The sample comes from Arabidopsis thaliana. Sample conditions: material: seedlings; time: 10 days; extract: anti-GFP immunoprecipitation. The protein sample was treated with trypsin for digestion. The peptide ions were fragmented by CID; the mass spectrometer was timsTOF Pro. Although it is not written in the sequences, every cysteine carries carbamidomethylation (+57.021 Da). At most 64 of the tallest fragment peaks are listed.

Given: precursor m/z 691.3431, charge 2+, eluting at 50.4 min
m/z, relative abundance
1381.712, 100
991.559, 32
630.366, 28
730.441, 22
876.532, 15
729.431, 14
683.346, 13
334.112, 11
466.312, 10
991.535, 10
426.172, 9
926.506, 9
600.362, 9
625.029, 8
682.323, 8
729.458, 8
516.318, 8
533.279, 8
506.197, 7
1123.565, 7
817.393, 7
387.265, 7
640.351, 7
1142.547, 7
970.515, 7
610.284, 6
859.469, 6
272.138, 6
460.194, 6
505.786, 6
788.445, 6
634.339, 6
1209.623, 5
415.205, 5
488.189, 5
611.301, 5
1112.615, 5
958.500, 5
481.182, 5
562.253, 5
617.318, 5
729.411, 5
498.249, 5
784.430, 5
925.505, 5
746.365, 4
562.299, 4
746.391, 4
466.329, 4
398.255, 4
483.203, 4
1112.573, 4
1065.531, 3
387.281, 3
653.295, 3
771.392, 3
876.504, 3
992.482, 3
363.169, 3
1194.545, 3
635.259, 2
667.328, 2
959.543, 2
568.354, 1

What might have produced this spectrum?
TASMDFVNELVR (confidence 99%)

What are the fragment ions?
630.366	y5
729.431	y6
991.535	y8
516.318	y4
506.197	b5
859.469	y7-NH3
1209.623	y10
488.189	b5-H2O
387.281	y3
876.504	y7
635.259	b6-H2O

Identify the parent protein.
Importin beta-like SAD2 (SAD2, F4IRR2), residues 392 to 403; the same sequence is also encoded elsewhere (other genes: 1).

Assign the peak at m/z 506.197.
The ion b5 gives the peak at m/z 506.197; it corresponds to the first 5 residues (TASMD), charge 1+.

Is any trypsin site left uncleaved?
It has none.